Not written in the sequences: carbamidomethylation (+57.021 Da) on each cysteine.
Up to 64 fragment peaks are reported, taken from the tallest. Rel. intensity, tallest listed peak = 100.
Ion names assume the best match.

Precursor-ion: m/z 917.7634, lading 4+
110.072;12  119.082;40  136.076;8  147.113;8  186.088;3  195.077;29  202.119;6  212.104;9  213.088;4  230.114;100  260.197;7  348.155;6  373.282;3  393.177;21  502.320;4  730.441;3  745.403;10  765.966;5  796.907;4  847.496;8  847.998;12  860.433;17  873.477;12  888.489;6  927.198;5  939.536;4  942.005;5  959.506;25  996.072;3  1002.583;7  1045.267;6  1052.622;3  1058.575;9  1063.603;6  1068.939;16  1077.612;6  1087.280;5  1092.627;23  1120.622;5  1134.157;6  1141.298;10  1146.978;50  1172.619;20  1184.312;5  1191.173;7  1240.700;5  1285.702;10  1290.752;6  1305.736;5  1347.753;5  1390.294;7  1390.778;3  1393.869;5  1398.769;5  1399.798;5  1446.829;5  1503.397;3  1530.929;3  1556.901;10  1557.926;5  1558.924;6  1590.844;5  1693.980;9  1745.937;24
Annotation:
110.07,immonium H
136.08,immonium Y
147.11,y1
202.12,a2
212.10,b2-H2O
213.09,b2-NH3
230.11,b2
260.20,y2
348.16,internal-PSY
373.28,y3
393.18,b3
502.32,y4
745.40,y6
860.43,y7
873.48,y15++
942.01,y16++
959.51,y8
1045.27,y27+++
1058.58,y9
1068.94,y28+++
1092.63,y29+++
1120.62,y19++
1146.98,y30+++
1172.62,y10
1285.70,y11
1305.74,b23++
1398.77,y12
1745.94,y15
Likeliest peptide: TQYAAELLAVVRLPFIHPSYLLNVVDNEELIK
Posterior probability: 0.99
Not ruled out: nothing close
PTMs: none
Elemental formula: C171H271N41O48
Error: +6.0 ppm
Species: Homo sapiens
Measured neutral mass: 3667.024 Da

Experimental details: Source organism: Homo sapiens. Enzyme: trypsin. Tandem mass spectra were obtained by HCD.